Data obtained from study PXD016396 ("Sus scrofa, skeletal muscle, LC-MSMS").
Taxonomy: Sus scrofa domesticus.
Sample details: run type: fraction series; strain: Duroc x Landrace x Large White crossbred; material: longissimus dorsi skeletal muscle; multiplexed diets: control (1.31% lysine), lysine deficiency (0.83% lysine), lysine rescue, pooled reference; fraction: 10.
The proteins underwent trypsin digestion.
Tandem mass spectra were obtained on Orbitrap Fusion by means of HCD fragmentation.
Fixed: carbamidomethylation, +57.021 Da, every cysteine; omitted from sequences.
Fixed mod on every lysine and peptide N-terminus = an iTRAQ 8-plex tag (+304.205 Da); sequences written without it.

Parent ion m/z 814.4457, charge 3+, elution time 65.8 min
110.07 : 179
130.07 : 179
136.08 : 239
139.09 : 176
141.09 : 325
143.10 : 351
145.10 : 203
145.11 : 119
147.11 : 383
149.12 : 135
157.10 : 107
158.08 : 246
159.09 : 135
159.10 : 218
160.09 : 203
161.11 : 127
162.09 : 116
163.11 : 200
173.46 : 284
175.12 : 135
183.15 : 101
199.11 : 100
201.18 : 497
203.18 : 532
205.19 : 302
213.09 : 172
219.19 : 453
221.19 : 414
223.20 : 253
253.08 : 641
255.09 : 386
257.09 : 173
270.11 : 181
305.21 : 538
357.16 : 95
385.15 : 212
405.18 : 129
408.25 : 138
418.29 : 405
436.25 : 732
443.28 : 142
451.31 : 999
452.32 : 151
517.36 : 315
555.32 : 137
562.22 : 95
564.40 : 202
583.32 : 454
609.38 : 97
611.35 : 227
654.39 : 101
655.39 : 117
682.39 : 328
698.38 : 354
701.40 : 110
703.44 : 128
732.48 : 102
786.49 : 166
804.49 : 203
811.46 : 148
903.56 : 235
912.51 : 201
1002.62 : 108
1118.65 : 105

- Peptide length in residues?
  It has 16 residues.

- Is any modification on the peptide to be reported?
  No reportable modification.

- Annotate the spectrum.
  immonium W: 159.09
b1+: 418.29
y1+: 451.31
b2+: 517.36
y2+: 611.35
y3+: 698.38
b3+: 703.44
b4-H2O+: 786.49
b4+: 804.49
y4+: 811.46
b5+: 903.56
y5+: 912.51
b6+: 1002.62

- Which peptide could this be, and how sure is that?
    LVWTVVDANVQTLSCK - 0.90

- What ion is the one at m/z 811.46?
  Peak m/z 811.46 -> y4+: the last 4 residues (LSCK), charge 1+.